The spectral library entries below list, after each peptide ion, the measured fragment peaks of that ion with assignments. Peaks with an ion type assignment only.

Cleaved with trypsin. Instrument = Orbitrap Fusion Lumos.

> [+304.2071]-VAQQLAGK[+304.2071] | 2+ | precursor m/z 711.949
> 305.2146   388 tag ion
> 376.2877   256 a1
> 404.2831   635 b1
> 451.3199   999 y1
> 475.3198   367 b2
> 508.3404   407 y2
> 575.3813   87 a3
> 579.3782   523 y3
> 603.3787   285 b3
> 692.4632   261 y4
> 703.4371   205 parent-NH3++
> 731.4362   452 b4
> 820.5248   148 y5
> 844.5217   327 b5
> 915.5549   330 b6
> 948.5782   151 y6
> 972.5707   105 b7
> 1019.6087   379 y7
Est. probability: 0.99

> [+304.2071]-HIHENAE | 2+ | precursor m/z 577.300
> 110.0712   319 immonium H
> 411.2342   392 b4++
> 414.2797   174 a1
> 442.2740   999 b1
> 468.2553   541 b5++
> 527.3626   191 a2
> 555.3582   708 b2
> 568.7844   110 parent-NH3++
> 599.2411   176 y5
> 664.4193   116 a3
> 692.4203   76 b3
Est. probability: 0.90